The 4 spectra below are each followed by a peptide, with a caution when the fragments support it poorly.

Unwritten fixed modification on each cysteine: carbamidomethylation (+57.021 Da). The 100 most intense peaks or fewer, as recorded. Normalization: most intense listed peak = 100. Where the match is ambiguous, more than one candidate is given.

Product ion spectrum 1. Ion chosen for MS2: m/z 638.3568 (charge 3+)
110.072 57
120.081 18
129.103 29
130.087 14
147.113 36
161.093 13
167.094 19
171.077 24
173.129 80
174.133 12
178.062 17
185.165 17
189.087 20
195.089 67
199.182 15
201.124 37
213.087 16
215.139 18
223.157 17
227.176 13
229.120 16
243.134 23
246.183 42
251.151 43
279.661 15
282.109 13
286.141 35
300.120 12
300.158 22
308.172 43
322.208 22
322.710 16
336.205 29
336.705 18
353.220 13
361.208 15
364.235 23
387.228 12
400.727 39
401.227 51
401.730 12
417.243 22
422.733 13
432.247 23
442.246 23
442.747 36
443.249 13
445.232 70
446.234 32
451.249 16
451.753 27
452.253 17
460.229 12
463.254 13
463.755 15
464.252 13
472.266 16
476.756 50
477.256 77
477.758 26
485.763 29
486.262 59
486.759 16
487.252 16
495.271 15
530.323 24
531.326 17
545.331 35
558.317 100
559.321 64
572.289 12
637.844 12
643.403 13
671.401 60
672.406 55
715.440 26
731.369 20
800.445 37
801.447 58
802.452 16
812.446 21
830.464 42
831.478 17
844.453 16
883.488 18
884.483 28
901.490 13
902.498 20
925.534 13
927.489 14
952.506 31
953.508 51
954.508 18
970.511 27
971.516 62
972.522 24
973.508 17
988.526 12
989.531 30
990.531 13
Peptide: GHLHLLETS(-18.01)IDGILADVK
How sure: medium, 80%
Competing matches: GHLHLLET(-18.01)SIDGILADVK (very low, 5%); other (very low, 15%)
Peak annotations (first sequence):
ion	m/z
b5	558.317
b4	445.232
b2	195.089
b5 M+1	559.321
b6	671.401
imm. H	110.072
b9-H2O^2	476.756
b3	308.172
int HL	251.151
y8	830.464
y2	246.183
b7^2	400.727
b7	800.445
int ID-CO	201.124
y1	147.113
y5	545.331
int IDG	286.141
b4 M+1	446.234
b9-H2O	952.506
y1-H2O	129.103
b6^2	336.205
b9^2	485.763
b9	970.511
y7	715.440
int TS(-18.01)	171.077
a5	530.323
y4	432.247
int LE	243.134
int LHL	364.235
b8-H2O^2	442.246
int LAD	300.158
y8-H2O	812.446
a2	167.094
int LE-CO	215.139
b6^2 M+1	336.705
b8-H2O	883.488
int HL-CO	223.157
a5 M+1	531.326
b8^2	451.249
int ID	229.120
b5^2	279.661
int LL-CO	199.182
y3	361.208
y1-NH3	130.087
int LL	227.176
b8	901.490
int ETS(-18.01)-H2O	282.109
a6	643.403
y9-H2O	925.534
int ETS(-18.01)	300.120

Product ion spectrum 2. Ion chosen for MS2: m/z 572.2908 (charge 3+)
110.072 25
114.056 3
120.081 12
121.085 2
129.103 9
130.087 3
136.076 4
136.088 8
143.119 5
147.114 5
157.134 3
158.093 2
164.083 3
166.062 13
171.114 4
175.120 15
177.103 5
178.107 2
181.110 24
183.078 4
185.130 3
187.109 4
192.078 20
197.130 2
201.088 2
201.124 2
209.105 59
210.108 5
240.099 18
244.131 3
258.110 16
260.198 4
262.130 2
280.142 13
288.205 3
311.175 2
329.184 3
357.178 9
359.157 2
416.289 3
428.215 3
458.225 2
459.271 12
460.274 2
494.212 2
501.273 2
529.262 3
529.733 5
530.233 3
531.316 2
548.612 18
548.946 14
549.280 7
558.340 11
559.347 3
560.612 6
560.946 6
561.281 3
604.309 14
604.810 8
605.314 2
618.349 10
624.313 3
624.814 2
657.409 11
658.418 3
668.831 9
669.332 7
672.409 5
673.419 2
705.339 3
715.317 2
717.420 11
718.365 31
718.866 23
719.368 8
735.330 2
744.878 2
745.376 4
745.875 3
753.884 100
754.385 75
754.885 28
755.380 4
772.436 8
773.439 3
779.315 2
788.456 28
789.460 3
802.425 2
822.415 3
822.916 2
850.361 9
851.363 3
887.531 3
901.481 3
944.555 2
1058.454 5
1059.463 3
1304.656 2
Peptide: AHAVEGQVEDVVGNLR plus a sodium ion in place of a proton (+21.982 Da), site not determined
How sure: fairly high, 90%
Competing matches: none found
Peak annotations:
ion	m/z
y14^2	753.884
y14^2 M+1	754.385
b2	209.105
y13^2	718.365
y14^2 M+2	754.885
imm. H	110.072
a2	181.110
y13^2 M+1	718.866
y15^3	548.612
y1	175.120
y15^3 M+1	548.946
b3	280.142
y4	459.271
y5	558.340
y6	657.409
y12^2	668.831
int QVE	357.178
y13^2 M+2	719.368
y7	772.436
y15^3 M+2	549.280
y12^2 M+1	669.332
b10^2	529.733
b2 M+1	210.108
int AV-CO	143.119
b10	1058.454
y14^2 M+3	755.380
y14-NH3^2	745.376
int AV	171.114
y5 M+1	559.347
y6 M+1	658.418
b10^2 M+1	530.233
y15^2	822.415
y8	901.481
b10 M+1	1059.463
y14-NH3^2 M+1	745.875
y2	288.205
y7 M+1	773.439
y4 M+1	460.274
y14-H2O^2	744.878
b7	715.317
y15^2 M+1	822.916
b3-H2O	262.130
y1-NH3	158.093

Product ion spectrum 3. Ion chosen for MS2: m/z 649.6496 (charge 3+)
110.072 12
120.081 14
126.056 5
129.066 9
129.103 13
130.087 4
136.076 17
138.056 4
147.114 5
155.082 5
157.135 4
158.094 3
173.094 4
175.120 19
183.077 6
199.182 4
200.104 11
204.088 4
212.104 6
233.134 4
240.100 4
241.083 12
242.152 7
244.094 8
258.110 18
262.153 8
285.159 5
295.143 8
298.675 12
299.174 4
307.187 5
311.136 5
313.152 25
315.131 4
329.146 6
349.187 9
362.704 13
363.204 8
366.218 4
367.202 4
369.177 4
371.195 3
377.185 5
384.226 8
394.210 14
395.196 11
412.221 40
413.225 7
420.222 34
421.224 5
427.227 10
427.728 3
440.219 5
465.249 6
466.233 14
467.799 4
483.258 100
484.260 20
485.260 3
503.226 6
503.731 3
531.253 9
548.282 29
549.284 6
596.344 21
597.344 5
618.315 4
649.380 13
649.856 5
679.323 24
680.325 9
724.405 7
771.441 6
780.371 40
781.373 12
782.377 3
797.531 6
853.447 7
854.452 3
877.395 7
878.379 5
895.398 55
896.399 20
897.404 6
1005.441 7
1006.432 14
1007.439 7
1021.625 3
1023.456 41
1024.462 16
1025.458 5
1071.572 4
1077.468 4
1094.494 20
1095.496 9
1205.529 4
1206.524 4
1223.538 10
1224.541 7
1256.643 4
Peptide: (+26.02)-QGTVALQEAQDTMQGTSR
How sure: fairly high, 90%
Competing matches: none found
Residues whose order the peaks leave open: G15-T16
Peak annotations:
ion	m/z
b5	483.258
y8	895.398
y9	1023.456
y7	780.371
b4	412.221
y4	420.222
y5	548.282
b3	313.152
y6	679.323
b6	596.344
y8 M+1	896.399
y10	1094.494
b5 M+1	484.260
y1	175.120
int QE	258.110
y9 M+1	1024.462
b5-NH3	466.233
b4-H2O	394.210
y9-NH3	1006.432
y7 M+1	781.373
int AQ	200.104
b4-NH3	395.196
y11	1223.538
y5-NH3	531.253
y6 M+1	680.325
y10 M+1	1095.496
b3-H2O	295.143
a4	384.226
int QD	244.094
y2	262.153
int LQ	242.152
b8	853.447
y9-NH3 M+1	1007.439
y8-H2O	877.395
y9-H2O	1005.441
b4 M+1	413.225
b7	724.405
y11 M+1	1224.541
int QEA	329.146
y5 M+1	549.284
y8 M+2	897.404
y9-H2O^2	503.226
b5-H2O	465.249
b2	212.104
b1	155.082
b6 M+1	597.344
int QEA-H2O	311.136
y8-NH3	878.379
y4 M+1	421.224
y9 M+2	1025.458
a3	285.159
y10-NH3	1077.468
y11-H2O M+1	1206.524
int QE-H2O	240.100
y11-H2O	1205.529
int AQD	315.131
int LQE	371.195
y9-H2O^2 M+1	503.731
b5 M+2	485.260
y7 M+2	782.377
y1-NH3	158.094
b8 M+1	854.452

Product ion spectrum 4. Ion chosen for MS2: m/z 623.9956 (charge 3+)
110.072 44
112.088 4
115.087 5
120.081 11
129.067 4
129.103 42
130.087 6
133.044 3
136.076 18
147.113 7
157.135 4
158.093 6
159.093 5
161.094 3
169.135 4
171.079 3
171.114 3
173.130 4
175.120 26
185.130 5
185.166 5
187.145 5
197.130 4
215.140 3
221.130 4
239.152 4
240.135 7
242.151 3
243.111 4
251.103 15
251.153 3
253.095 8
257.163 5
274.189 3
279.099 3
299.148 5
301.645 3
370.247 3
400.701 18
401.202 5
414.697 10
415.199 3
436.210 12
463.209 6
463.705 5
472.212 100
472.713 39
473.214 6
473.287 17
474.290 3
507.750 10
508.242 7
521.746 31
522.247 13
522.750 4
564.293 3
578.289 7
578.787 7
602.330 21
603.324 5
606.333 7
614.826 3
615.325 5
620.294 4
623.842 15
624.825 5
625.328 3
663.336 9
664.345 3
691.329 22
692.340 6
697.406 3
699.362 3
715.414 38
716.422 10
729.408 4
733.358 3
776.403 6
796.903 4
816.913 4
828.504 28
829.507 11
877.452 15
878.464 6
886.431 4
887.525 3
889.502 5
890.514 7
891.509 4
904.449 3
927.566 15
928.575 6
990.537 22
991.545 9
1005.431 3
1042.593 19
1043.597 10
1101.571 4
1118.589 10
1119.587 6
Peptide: (+27.99)-GGRHPSAHDVILEGAGLR
How sure: medium, 80%
Competing matches: other (very low, 20%)
Peak annotations:
ion	m/z
b9^2	472.212
imm. H	110.072
b9^2 M+1	472.713
y7	715.414
b10^2	521.746
y8	828.504
y1	175.120
b7	691.329
y6	602.330
y10	1042.593
y5	473.287
y9	927.566
b10^2 M+1	522.247
b4	436.210
y8 M+1	829.507
y7 M+1	716.422
y10 M+1	1043.597
b8^2	414.697
a7	663.336
int HD	253.095
b11^2 M+1	578.787
b11^2	578.289
y9 M+1	928.575
b9^2 M+2	473.214
b9-H2O^2	463.209
y1-NH3	158.093
b9-NH3^2	463.705
b3	299.148
int GA	129.067
b10^2 M+2	522.750
imm. R-NH3	112.088
b6	620.294
int AGL	242.151
a7 M+1	664.345
b8^2 M+1	415.199
b6-H2O^2	301.645
y5 M+1	474.290
y7-H2O	697.406
b13^2	699.362
int GL	171.114

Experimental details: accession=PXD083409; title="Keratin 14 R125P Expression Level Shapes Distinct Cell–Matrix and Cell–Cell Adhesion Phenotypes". The sample under study is from Homo sapiens. Proteolytic enzyme: trypsin. MS used: Q Exactive HF.